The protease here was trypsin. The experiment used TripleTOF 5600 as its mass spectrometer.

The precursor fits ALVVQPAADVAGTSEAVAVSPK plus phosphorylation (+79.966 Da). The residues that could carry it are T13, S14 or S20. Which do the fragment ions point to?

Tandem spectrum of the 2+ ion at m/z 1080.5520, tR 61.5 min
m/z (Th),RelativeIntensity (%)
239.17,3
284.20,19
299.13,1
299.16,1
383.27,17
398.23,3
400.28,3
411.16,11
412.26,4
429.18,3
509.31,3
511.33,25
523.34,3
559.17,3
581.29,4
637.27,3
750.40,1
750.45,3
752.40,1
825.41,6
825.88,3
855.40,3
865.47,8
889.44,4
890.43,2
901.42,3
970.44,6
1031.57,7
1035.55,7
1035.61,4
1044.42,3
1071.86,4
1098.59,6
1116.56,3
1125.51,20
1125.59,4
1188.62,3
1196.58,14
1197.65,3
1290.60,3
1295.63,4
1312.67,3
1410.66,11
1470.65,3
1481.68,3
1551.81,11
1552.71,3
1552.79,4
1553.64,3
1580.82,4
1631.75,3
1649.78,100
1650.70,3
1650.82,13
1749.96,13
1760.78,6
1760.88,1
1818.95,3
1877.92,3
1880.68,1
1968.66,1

The residue carrying it is S20: ALVVQPAADVAGTSEAVAVS(+79.97)PK. Placement on S20 fits y(3) at 411.16 and b(19) at 1749.96; placement on S14 does not. There is a fit between y(3) at 411.16 and b(19) at 1749.96 and S20, and none between y(3) at 411.16 and b(19) at 1749.96 and T13.

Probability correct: 99%
Annotation:
b(3) 284.20
b(4) 383.27
y(3) 411.16
y(4)-H3PO4 412.26
b(5) 511.33
b(8) 750.45
y(17)++ 825.41
b(9) 865.47
p-H3PO4++ 1031.57
y(12)-H3PO4 1098.59
y(11) 1125.51
y(13)-H3PO4 1197.65
y(13) 1295.63
y(14)-H3PO4 1312.67
y(14) 1410.66
y(15) 1481.68
y(17)-H3PO4 1551.81
y(16) 1552.71
y(17)-H2O 1631.75
y(17) 1649.78
b(19) 1749.96
y(18)-NH3 1760.78
b(20)-H3PO4 1818.95